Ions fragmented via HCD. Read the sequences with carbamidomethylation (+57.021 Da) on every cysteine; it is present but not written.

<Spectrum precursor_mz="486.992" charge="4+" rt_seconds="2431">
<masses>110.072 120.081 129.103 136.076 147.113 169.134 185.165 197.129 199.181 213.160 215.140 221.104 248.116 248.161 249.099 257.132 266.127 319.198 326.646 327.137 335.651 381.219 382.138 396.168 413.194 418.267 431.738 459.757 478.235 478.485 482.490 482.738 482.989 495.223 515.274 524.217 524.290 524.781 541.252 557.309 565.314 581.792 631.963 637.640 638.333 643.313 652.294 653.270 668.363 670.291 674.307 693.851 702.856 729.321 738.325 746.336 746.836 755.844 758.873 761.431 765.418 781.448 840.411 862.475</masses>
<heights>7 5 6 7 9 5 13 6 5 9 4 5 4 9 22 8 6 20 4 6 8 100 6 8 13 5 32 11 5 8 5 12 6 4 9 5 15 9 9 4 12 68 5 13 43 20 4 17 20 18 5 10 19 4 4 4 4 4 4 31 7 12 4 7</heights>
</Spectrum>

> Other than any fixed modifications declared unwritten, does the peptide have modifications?
Negative.

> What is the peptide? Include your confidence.
QHFQELDEHISYVATK (confidence 0.99)

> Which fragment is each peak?
y1+: 147.11
y2+: 248.16
y3+: 319.20
y4+: 418.27
y6+: 668.36
y7+: 781.45
y8++: 459.76
y10++: 581.79
y11++: 638.33
y12++: 702.86
y14++: 840.41
b2+: 266.13
b3+: 413.19
b4+: 541.25
b5+: 670.29
b5++: 335.65
y1-H2O+: 129.10
y9-H2O++: 515.27
y12-H2O++: 693.85
b2-H2O+: 248.12
b2-NH3+: 249.10
b3-NH3+: 396.17
b5-NH3+: 653.27
b5-H2O++: 326.65
b5-NH3++: 327.14
b11-NH3++: 674.31
precursor-H2O++++: 482.49
precursor-NH3++++: 482.74
internal DEH: 382.14
internal LDEH: 495.22
imm H: 110.07
imm F: 120.08
imm Y: 136.08
precursor-NH3++++ iso1: 482.99

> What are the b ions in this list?
b2, b3, b4 and b5.

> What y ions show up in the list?
y1, y2, y3, y4, y6, y7, y8, y10, y11, y12 and y14.

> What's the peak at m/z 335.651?
Ion b5++ is the peak at m/z 335.651: the first 5 residues (QHFQE), charge 2+.

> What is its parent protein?
Exocyst complex component 5 (EXOC5, O00471), residues 94 to 109.